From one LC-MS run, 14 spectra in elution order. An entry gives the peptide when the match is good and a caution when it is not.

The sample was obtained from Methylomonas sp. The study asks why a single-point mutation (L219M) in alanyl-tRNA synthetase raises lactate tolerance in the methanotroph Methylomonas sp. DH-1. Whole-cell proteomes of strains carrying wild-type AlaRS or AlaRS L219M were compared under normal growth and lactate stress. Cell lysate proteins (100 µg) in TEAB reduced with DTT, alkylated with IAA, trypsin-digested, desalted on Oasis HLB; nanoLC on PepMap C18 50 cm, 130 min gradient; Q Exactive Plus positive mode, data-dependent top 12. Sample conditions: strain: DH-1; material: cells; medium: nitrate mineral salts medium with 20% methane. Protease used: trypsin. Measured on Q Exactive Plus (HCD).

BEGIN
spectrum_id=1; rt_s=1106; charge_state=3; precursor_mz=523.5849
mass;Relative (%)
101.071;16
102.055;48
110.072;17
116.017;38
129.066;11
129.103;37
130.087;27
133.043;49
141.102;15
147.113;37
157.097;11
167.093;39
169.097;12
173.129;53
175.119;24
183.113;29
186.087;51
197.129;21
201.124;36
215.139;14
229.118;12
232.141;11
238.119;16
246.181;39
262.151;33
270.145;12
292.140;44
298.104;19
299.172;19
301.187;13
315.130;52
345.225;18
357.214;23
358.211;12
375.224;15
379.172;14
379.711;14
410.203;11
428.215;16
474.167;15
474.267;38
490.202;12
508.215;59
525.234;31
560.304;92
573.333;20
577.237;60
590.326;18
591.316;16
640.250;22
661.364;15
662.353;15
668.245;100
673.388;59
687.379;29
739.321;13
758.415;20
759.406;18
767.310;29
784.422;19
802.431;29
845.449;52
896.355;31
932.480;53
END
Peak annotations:
  147.113 y1
  246.181 y2
  375.224 y3
  560.304 y5
  673.388 y6
  802.431 y7
  292.140 b2
  379.172 b3
  508.215 b4
  668.245 b5
  767.310 b6
  896.355 b7
  129.103 y1-H2O
  130.087 y1-NH3
  357.214 y3-H2O
  784.422 y7-H2O
  490.202 b4-H2O
  167.093 a1
  640.250 a5
  739.321 a6
  299.172 int. IGQ
  315.130 int. GQE
  428.215 int. EIGQ
  474.167 int. PSEC(cam)
  101.071 imm. Q
  102.055 imm. E
  110.072 imm. H
  133.043 imm. C(cam)
Best candidate: H(cam)PSEC(cam)VEIGQEVK - 45% / (cam)-HPSEC(cam)VEIGQEVK - 25% / other - 30%
Same sequence; the site is what is uncertain.

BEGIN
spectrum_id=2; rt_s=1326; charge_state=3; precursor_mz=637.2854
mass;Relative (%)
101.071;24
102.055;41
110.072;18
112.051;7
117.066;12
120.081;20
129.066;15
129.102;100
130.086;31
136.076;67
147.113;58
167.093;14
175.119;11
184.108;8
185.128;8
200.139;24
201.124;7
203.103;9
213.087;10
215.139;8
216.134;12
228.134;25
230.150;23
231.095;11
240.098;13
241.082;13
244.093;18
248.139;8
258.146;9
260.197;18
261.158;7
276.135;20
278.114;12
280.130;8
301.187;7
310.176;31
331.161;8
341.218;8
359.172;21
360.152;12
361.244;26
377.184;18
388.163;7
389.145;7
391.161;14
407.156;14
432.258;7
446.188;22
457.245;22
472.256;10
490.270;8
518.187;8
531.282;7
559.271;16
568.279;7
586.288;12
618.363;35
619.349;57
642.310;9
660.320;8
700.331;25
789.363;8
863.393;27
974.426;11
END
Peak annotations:
  147.113 y1
  310.176 y2
  457.245 y3
  586.288 y4
  700.331 y5
  863.393 y6
  216.134 b2
  331.161 b3
  446.188 b4
  559.271 b5
  660.320 b6
  789.363 b7
  129.102 y1-H2O
  130.086 y1-NH3
  568.279 y4-H2O
  974.426 y7-NH3
  642.310 b6-H2O
  389.145 int. YNE-H2O
  391.161 int. NEF
  407.156 int. YNE
  101.071 imm. Q
  102.055 imm. E
  120.081 imm. F
  136.076 imm. Y
Best candidate: SKDDITEEQYNEFYK via the M+1 peak - 75% / SKDDITEEQ(deam)YNEFYK - 15%
Either deamidation, or the instrument picked a heavier isotope.

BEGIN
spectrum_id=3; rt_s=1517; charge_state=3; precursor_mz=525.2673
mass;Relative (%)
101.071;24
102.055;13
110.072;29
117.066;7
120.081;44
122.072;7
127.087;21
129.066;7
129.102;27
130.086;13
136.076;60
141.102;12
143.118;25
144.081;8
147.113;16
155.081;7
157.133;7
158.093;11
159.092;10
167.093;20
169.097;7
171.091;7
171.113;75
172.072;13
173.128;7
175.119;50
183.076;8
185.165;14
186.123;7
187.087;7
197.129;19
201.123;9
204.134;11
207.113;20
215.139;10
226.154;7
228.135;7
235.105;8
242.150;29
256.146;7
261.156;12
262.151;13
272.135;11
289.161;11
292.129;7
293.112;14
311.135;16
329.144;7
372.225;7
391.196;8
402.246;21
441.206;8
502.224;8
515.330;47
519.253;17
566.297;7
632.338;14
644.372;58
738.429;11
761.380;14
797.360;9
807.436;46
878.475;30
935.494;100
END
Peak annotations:
  175.119 y1
  262.151 y2
  391.196 y3
  519.253 y4
  632.338 y5
  761.380 y6
  329.144 b3
  158.093 y1-NH3
  502.224 y4-NH3
  183.076 b2-H2O
  311.135 b3-H2O
  102.055 a1
  101.071 imm. Q
Best candidate: EAQVIDGVEIQESR via the M+1 peak - 90%

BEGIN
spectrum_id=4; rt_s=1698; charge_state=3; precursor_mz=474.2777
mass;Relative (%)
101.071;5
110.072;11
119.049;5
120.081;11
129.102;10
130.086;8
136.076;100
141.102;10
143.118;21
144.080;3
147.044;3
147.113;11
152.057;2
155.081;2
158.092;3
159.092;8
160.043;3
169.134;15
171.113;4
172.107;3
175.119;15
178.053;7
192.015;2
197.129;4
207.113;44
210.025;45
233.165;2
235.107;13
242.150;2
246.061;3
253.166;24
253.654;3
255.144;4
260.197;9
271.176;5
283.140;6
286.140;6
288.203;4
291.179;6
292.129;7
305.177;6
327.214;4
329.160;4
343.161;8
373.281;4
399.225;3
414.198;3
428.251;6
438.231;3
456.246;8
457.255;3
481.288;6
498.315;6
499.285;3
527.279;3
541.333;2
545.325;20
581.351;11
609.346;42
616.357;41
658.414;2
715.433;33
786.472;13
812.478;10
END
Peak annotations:
  175.119 y1
  288.203 y2
  545.325 y4
  616.357 y5
  812.478 y7
  499.285 y9²⁺
  171.113 b1
  327.214 b2
  481.288 b4
  609.346 b5
  305.177 b5²⁺
  158.092 y1-NH3
  271.176 y2-NH3
  457.255 y3-NH3
  143.118 a1
  581.351 a5
  242.150 int. VAA
  283.140 int. PGQ
  329.160 int. AAW
  101.071 imm. Q
  159.092 imm. W
Best candidate: (cam)-IRPGQPVAAWLR - 80% / other - 20%

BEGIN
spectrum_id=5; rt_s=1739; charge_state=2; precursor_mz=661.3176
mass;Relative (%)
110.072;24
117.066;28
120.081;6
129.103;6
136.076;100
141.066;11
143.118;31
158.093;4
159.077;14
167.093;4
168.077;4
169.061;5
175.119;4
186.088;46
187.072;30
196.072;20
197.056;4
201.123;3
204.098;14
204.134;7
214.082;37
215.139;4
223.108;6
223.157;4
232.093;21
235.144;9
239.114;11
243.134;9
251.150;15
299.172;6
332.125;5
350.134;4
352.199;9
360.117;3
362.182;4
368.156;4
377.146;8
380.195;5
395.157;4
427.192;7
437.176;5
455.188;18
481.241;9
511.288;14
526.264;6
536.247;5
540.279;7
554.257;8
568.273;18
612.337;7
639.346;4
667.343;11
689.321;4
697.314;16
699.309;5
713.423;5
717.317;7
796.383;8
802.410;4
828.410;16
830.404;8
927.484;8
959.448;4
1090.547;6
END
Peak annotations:
  511.288 y4
  612.337 y5
  828.410 y7
  927.484 y8
  1090.547 y9
  232.093 b2
  395.157 b3
  243.134 y2-H2O
  214.082 b2-H2O
  377.146 b3-H2O
  117.066 a1
  204.098 a2
  223.157 int. HL-CO
  239.114 int. TH
  251.150 int. HL
  352.199 int. THL
  362.182 int. HLE-H2O
  368.156 int. ETH
  380.195 int. HLE
  455.188 int. SETH
  481.241 int. ETHL
  110.072 imm. H
  136.076 imm. Y
Best candidate: (cam)-SSYVSETHLEI - 70% / other - 30%

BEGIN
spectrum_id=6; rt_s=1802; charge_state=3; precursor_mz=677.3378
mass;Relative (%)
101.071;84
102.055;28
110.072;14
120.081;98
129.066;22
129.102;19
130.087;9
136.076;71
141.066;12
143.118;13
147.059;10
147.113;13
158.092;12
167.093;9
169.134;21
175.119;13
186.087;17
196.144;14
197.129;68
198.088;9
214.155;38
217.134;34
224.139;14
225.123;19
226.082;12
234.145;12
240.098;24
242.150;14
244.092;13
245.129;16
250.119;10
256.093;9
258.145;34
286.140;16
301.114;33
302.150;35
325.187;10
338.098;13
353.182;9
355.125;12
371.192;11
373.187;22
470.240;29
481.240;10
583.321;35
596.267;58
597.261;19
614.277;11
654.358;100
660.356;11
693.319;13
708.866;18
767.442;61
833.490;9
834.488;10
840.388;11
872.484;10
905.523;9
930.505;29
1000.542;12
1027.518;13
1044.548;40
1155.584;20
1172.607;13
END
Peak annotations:
  147.113 y1
  470.240 y3
  583.321 y4
  654.358 y5
  767.442 y6
  930.505 y7
  1044.548 y8
  1172.607 y9
  708.866 y11²⁺
  242.150 b2
  371.192 b3
  614.277 b5
  129.102 y1-H2O
  130.087 y1-NH3
  258.145 y2-H2O
  1027.518 y8-NH3
  1155.584 y9-NH3
  224.139 b2-H2O
  225.123 b2-NH3
  353.182 b3-H2O
  481.240 b4-H2O
  596.267 b5-H2O
  693.319 b6-H2O
  840.388 b7-H2O
  101.071 a1
  214.155 a2
  217.134 int. PF-CO
  244.092 int. QD
  245.129 int. PF
  373.187 int. PFQ
  102.055 imm. E
  110.072 imm. H
  120.081 imm. F
  136.076 imm. Y
Best candidate: QLEQDPFQNYIALH(cam)EK - 90%

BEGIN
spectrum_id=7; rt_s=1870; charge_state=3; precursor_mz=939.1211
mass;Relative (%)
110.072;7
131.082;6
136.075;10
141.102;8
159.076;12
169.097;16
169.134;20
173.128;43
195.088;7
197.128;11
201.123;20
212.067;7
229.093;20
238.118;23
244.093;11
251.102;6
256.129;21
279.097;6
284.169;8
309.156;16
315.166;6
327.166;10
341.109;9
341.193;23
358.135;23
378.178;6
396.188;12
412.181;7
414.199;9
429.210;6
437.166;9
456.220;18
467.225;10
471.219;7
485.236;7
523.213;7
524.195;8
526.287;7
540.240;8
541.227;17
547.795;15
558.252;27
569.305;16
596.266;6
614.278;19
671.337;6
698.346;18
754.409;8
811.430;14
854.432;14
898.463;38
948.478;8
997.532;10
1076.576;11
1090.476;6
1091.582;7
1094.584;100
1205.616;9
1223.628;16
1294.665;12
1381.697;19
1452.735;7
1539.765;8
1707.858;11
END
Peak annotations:
  284.169 y2
  341.193 y3
  456.220 y4
  569.305 y5
  698.346 y6
  811.430 y7
  898.463 y8
  997.532 y9
  1094.584 y10
  547.795 y10²⁺
  1223.628 y11
  1294.665 y12
  1381.697 y13
  1452.735 y14
  1539.765 y15
  1707.858 y17
  854.432 y17²⁺
  201.123 b2
  315.166 b3
  429.210 b4
  558.252 b5
  671.337 b6
  1076.576 y10-H2O
  1205.616 y11-H2O
  412.181 b4-NH3
  540.240 b5-H2O
  541.227 b5-NH3
  1090.476 b10-NH3
  173.128 a2
  131.082 int. GT-CO
  141.102 int. PA-CO
  159.076 int. GT
  169.097 int. PA
  169.134 int. PV-CO
  195.088 int. GH
  197.128 int. PV
  229.093 int. NN
  238.118 int. GTP-H2O
  244.093 int. NE
  251.102 int. DY-CO
  256.129 int. GTP
  279.097 int. DY
  327.166 int. GTPA
  358.135 int. NNE
  414.199 int. PASAS
  437.166 int. DYGT
  471.219 int. LNNE
  485.236 int. PASASA
  526.287 int. PVSLE
  110.072 imm. H
  136.075 imm. Y
Best candidate: SLNNEIDYGTPASASAEPVSLEIDGHK via the M+1 peak - 99%

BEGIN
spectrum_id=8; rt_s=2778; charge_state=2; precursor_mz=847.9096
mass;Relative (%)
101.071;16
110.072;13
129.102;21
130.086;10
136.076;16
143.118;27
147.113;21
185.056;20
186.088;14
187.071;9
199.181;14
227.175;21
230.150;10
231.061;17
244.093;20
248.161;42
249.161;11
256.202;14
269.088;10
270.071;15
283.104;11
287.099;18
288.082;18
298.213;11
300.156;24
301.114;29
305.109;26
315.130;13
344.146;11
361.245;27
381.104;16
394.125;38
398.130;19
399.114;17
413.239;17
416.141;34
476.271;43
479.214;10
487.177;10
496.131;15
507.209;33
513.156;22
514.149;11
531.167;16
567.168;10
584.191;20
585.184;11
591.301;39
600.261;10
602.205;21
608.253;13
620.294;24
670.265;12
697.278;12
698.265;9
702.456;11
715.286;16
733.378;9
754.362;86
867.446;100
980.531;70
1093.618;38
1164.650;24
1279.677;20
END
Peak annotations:
  147.113 y1
  248.161 y2
  361.245 y3
  476.271 y4
  591.301 y5
  754.362 y6
  867.446 y7
  980.531 y8
  1093.618 y9
  1164.650 y10
  1279.677 y11
  231.061 b2
  288.082 b3
  416.141 b4
  531.167 b5
  602.205 b6
  715.286 b7
  129.102 y1-H2O
  130.086 y1-NH3
  230.150 y2-H2O
  270.071 b3-H2O
  398.130 b4-H2O
  399.114 b4-NH3
  513.156 b5-H2O
  584.191 b6-H2O
  585.184 b6-NH3
  697.278 b7-H2O
  698.265 b7-NH3
  186.088 int. GQ
  187.071 int. DA
  199.181 int. LI-CO
  227.175 int. LI
  244.093 int. QD
  298.213 int. ALI
  300.156 int. DAL
  301.114 int. N(deam)GQ
  315.130 int. QDA
  344.146 int. DDL
  394.125 int. YDD
  413.239 int. DALI
  507.209 int. IYDD
  101.071 imm. Q
  136.076 imm. Y
Best candidate: DN(deam)GQDALIIYDDLTK - 98%

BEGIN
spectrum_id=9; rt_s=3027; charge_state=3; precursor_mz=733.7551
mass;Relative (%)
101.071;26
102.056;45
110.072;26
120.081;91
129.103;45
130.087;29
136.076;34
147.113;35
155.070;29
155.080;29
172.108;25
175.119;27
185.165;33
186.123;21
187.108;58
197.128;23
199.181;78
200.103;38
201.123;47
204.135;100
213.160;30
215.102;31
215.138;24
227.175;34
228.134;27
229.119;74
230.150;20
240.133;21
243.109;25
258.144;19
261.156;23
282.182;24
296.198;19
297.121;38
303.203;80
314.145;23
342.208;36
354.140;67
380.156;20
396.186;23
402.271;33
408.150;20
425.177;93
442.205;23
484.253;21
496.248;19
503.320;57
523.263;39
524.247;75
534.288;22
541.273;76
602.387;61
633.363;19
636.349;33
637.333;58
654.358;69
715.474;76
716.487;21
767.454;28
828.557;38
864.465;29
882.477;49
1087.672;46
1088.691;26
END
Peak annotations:
  147.113 y1
  204.135 y2
  303.203 y3
  402.271 y4
  503.320 y5
  602.387 y6
  715.474 y7
  828.557 y8
  1087.672 y11
  200.103 b2
  314.145 b3
  442.205 b5
  541.273 b6
  654.358 b7
  129.103 y1-H2O
  130.087 y1-NH3
  186.123 y2-H2O
  187.108 y2-NH3
  297.121 b3-NH3
  354.140 b4-NH3
  425.177 b5-NH3
  523.263 b6-H2O
  524.247 b6-NH3
  636.349 b7-H2O
  637.333 b7-NH3
  864.465 b9-H2O
  101.071 a1
  172.108 a2
  185.165 int. VI-CO
  197.128 int. TL-H2O
  199.181 int. II-CO
  201.123 int. VT
  213.160 int. VI
  215.102 int. DV
  215.138 int. TL
  227.175 int. II
  228.134 int. GAV
  229.119 int. ID
  243.109 int. ANG
  102.056 imm. E
Best candidate: QANGAVIIDVEGTTLLVTVVGK via the M+2 peak - 99%

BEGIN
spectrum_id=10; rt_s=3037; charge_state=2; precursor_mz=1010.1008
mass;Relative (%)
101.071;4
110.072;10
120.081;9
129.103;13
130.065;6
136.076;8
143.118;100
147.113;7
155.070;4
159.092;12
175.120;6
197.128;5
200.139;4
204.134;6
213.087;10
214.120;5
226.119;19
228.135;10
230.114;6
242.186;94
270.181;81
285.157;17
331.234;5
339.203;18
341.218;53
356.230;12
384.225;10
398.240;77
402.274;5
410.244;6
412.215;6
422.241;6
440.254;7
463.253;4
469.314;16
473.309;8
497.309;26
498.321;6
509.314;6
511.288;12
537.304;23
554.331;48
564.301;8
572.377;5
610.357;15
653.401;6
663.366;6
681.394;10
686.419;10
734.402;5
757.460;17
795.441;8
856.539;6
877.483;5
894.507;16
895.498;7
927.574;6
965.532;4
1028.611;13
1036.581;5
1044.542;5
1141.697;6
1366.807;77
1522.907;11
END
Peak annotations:
  147.113 y1
  331.234 y3
  402.274 y4
  473.309 y5
  572.377 y6
  686.419 y7
  757.460 y8
  1028.611 y11
  1141.697 y12
  1366.807 y14
  1522.907 y16
  270.181 b2
  341.218 b3
  398.240 b4
  497.309 b5
  554.331 b6
  653.401 b7
  129.103 y1-H2O
  143.118 a1
  242.186 a2
  469.314 a5
  197.128 int. VP
  214.120 int. NV
  226.119 int. PQ
  228.135 int. VAG
  285.157 int. VAN
  339.203 int. PQI
  384.225 int. VANV
  440.254 int. PQIT
  511.288 int. PQITA
  610.357 int. PQITAV
  101.071 imm. Q
Best candidate: (cam)-IVAGVGVPQITAVANVAAALK - 75% / other - 25%

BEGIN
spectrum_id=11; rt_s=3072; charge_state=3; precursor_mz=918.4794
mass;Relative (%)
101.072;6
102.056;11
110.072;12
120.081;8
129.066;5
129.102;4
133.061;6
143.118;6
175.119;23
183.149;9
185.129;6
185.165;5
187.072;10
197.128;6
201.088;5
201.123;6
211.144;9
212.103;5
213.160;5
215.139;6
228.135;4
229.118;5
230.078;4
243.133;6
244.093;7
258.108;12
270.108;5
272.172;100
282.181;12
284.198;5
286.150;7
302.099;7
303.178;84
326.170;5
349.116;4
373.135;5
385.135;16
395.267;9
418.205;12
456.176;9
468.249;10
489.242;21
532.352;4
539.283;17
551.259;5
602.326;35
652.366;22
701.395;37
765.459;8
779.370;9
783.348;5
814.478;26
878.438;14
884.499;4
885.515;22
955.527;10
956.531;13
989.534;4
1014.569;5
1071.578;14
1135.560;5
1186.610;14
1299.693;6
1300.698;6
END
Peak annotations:
  175.119 y1
  303.178 y2
  418.205 y3
  489.242 y4
  602.326 y5
  701.395 y6
  814.478 y7
  885.515 y8
  1071.578 y10
  1186.610 y11
  1299.693 y12
  129.066 b2
  258.108 b3
  468.249 b5
  539.283 b6
  652.366 b7
  286.150 y2-NH3
  101.072 a2
  183.149 int. PL-CO
  185.129 int. LA
  185.165 int. LV-CO
  187.072 int. GE
  201.088 int. EA
  201.123 int. SI
  211.144 int. PL
  213.160 int. LV
  215.139 int. IE-CO
  228.135 int. LN
  229.118 int. LD
  230.078 int. ND
  243.133 int. IE
  244.093 int. DQ
  282.181 int. PLA
  284.198 int. ALV
  302.099 int. DGE
  373.135 int. DGEA
  395.267 int. PLAL
  102.056 imm. E
  1300.698 y12 isotope
Best candidate: AGEPLALLNDQSIELDGEALVIADQR via the M+3 peak - 90% / AGEPLALLN(deam)DQSIELDGEALVIADQR via the M+2 peak - 5%
Either deamidation, or the instrument picked a heavier isotope.

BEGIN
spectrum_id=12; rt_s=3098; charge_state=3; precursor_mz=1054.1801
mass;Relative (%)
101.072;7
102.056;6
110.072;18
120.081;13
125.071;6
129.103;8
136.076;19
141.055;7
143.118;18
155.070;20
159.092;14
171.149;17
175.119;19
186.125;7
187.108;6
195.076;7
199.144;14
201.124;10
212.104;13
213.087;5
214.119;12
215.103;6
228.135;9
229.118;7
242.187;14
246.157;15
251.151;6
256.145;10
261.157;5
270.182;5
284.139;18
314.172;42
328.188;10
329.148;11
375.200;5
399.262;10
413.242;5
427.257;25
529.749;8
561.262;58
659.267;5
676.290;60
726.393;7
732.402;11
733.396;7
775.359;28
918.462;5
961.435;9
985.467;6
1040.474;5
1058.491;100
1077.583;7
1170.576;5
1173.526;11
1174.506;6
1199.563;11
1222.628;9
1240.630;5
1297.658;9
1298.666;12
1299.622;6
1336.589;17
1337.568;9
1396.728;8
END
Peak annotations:
  175.119 y1
  246.157 y2
  375.200 y3
  561.262 y5
  676.290 y6
  775.359 y7
  961.435 y8
  1058.491 y9
  529.749 y9²⁺
  1173.526 y10
  1336.589 y11
  199.144 b2
  314.172 b3
  427.257 b4
  726.393 b7
  1077.583 b10
  1396.728 b13
  659.267 y6-NH3
  1040.474 y9-H2O
  1222.628 b11-H2O
  171.149 a2
  399.262 a4
  186.125 int. VN-CO
  187.108 int. VD-CO
  201.124 int. DI-CO
  213.087 int. DP
  214.119 int. VN
  215.103 int. VD
  229.118 int. DI
  251.151 int. LH
  256.145 int. PW-CO
  284.139 int. PW
  328.188 int. VDI
  329.148 int. NVD
  413.242 int. IVAE
  102.056 imm. E
  110.072 imm. H
  136.076 imm. Y
  159.092 imm. W
Best candidate: VVDIVAELHTYGVNVDVYDPWVN(deam)GEEAR via the M+1 peak - 90%

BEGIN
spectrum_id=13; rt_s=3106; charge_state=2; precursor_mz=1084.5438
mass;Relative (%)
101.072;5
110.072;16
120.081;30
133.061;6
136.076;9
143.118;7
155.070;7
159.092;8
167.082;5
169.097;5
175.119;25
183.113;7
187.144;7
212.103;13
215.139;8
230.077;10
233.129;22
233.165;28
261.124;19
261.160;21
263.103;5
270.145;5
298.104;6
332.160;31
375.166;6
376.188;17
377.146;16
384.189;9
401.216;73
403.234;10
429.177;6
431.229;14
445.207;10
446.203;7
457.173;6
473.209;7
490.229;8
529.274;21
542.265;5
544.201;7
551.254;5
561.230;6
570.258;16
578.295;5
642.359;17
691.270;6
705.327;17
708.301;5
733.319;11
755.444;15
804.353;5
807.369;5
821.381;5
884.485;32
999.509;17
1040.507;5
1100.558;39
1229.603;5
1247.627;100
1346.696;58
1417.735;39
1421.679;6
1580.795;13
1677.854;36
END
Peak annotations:
  175.119 y1
  401.216 y3
  529.274 y4
  642.359 y5
  755.444 y6
  884.485 y7
  999.509 y8
  1100.558 y9
  1247.627 y10
  1346.696 y11
  1417.735 y12
  1580.795 y13
  1677.854 y14
  261.160 b2
  376.188 b3
  490.229 b4
  821.381 b7
  384.189 y3-NH3
  542.265 y9-NH3²⁺
  473.209 b4-NH3
  570.258 b5-NH3
  733.319 b6-NH3
  804.353 b7-NH3
  233.165 a2
  212.103 int. NP
  230.077 int. DN
  233.129 int. PY-CO
  261.124 int. PY
  263.103 int. FD
  332.160 int. PYA
  375.166 int. NPY
  377.146 int. FDN
  431.229 int. PYAV
  446.203 int. NPYA
  578.295 int. PYAVF
  101.072 imm. Q
  120.081 imm. F
  136.076 imm. Y
Best candidate: IFDNPYAVFTDEILQPER via the M+1 peak - 99%

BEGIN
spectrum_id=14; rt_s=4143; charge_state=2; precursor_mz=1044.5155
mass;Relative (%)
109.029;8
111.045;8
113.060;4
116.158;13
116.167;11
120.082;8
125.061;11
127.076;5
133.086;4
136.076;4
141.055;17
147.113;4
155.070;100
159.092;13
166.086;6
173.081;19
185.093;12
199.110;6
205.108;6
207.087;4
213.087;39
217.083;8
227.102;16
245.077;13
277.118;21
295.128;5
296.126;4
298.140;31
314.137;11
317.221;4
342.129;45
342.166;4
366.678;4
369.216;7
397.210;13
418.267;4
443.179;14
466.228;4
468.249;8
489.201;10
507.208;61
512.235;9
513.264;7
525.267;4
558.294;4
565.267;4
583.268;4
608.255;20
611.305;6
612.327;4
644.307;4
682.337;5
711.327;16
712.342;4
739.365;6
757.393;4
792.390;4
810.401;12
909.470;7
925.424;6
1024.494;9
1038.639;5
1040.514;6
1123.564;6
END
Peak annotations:
  166.086 y1
  295.128 y2
  507.208 y4
  608.255 y5
  512.235 b5
  611.305 b6
  682.337 b7
  739.365 b8
  810.401 b9
  925.424 b10
  1024.494 b11
  1123.564 b12
  277.118 y2-H2O
  489.201 y4-H2O
  792.390 b9-H2O
  296.126 int. TPD-H2O
  298.140 int. PEA
  314.137 int. TPD
  342.129 int. PDE
  397.210 int. VPEA
  443.179 int. TPDE
  468.249 int. PEAVA
  525.267 int. PEAVAG
  120.082 imm. F
Best candidate: DVPEAVAGADVVMILTPDEF - 99%